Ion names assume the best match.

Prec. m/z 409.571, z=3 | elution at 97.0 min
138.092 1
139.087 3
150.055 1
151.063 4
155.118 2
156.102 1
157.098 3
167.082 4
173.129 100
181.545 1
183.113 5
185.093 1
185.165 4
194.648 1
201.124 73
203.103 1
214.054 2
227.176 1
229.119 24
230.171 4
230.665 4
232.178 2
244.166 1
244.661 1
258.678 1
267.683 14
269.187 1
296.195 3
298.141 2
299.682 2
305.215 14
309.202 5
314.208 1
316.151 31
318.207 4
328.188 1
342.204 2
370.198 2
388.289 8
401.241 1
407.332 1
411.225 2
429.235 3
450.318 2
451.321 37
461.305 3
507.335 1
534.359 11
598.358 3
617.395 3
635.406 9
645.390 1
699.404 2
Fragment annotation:
451.321  y1
598.358  y2
299.682  y2²⁺
699.404  y3
201.124  b2
316.151  b3
429.235  b4
534.359  y2-CH4SO
267.683  y2-CH4SO²⁺
635.406  y3-CH4SO
183.113  b2-H2O
298.141  b3-H2O
411.225  b4-H2O
173.129  a2
401.241  a4
229.119  internal LD
296.195  internal LVT-H2O
314.208  internal LVT
328.188  internal DLV
342.204  internal LDL
305.215  intact tag
First choice: SLDLVTM[+15.9949]K[+304.2071]
Match probability: 0.99
Calculated mass: 1225.6913 Da
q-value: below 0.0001

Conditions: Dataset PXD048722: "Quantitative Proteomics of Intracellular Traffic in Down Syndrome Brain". Derived from Mus musculus. Cortex synaptic (Triton-insoluble) fraction; urea/thiourea extraction, barocycler trypsin digestion, TMTpro 16plex labelling, high-pH reversed-phase fractionation with concatenation; nanoLC C18 on Orbitrap Eclipse with FAIMS (CV -45/-60/-75), HCD MS2. Proteins were digested with trypsin.